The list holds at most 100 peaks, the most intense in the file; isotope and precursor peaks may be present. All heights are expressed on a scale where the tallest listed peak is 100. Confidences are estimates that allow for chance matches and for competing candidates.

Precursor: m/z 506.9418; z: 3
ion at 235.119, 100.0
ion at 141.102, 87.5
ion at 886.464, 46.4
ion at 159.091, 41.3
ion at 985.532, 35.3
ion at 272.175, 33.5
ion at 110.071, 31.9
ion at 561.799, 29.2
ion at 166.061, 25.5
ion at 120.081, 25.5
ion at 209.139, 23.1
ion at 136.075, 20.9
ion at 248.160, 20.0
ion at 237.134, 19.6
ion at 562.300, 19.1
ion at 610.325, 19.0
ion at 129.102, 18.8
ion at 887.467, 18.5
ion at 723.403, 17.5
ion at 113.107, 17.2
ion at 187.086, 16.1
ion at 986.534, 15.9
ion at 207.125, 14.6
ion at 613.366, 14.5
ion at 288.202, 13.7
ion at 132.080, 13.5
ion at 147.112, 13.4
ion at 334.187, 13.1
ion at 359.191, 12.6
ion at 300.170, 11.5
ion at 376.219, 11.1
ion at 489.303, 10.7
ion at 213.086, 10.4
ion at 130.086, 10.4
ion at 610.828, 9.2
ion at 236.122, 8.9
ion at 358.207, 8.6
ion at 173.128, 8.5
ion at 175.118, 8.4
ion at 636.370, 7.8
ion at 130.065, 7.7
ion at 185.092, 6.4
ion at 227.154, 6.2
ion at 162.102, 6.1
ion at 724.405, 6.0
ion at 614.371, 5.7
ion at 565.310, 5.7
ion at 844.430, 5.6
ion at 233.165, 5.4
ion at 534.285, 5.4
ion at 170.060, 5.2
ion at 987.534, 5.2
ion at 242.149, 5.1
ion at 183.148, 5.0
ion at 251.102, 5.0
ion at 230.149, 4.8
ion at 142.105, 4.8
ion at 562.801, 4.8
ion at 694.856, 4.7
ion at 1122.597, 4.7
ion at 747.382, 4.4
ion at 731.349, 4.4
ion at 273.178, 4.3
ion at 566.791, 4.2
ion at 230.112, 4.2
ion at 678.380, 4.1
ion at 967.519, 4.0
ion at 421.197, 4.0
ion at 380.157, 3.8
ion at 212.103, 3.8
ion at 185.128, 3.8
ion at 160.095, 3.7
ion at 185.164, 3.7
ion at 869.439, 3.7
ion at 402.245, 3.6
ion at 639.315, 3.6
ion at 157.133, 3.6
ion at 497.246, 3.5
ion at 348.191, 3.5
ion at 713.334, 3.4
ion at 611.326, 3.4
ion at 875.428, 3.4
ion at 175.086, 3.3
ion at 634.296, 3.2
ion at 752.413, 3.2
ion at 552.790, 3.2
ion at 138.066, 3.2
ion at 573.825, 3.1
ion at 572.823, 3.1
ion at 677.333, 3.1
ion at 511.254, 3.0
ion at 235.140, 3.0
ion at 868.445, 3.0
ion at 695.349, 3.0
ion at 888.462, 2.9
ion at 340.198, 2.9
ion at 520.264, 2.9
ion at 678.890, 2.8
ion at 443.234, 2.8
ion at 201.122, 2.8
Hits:
1. IWPHVYSFLQTK [0.99]
PTMs: none | Molecular formula: C75H107N17O17 | Matched intensity: 68% | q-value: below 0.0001 | Protein match: GTP:AMP phosphotransferase AK3, mitochondrial (Ak3, Q9WTP7) | Protein positions: 204-215 | Taxon: Mus musculus | Precursor neutral mass: 1517.804 Da
Ions assigned: 110.071 imm(H), 120.081 imm(F), 129.102 y1-H2O, 130.086 y1-NH3, 136.075 imm(Y), 147.112 y1, 159.091 imm(W), 160.095 imm(W) isotope, 207.125 internal PH-CO, 209.139 internal HV-CO, 212.103 internal QT-H2O, 230.112 internal QT, 230.149 y2-H2O, 235.119 internal PH, 236.122 internal PH isotope, 237.134 internal HV, 242.149 internal LQ, 248.160 y2, 251.102 internal YS, 272.175 a2, 273.178 a2 isotope, 300.170 b2, 334.187 internal PHV, 348.191 internal SFL, 358.207 y3-H2O, 359.191 y3-NH3, 376.219 y3, 421.197 internal WPH, 489.303 y4, 497.246 internal PHVY, 511.254 internal YSFL, 520.264 internal WPHV, 534.285 b4, 552.790 y9-H2O^2+, 561.799 y9^2+, 562.300 y9^2+ isotope, 562.801 y9^2+ 2nd isotope, 610.325 y10^2+, 610.828 y10^2+ isotope, 611.326 y10^2+ 2nd isotope, 636.370 y5, 694.856 y11-NH3^2+, 723.403 y6, 724.405 y6 isotope, 731.349 internal PHVYSF, 869.439 y7-NH3, 886.464 y7, 887.467 y7 isotope, 967.519 y8-H2O, 985.532 y8, 986.534 y8 isotope, 987.534 y8 2nd isotope, 1122.597 y9

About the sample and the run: Taxonomy: Mus musculus. Experimental condition: genotype: wild type. enzyme=trypsin. MS instrument: Q Exactive Plus | fragmentation: HCD.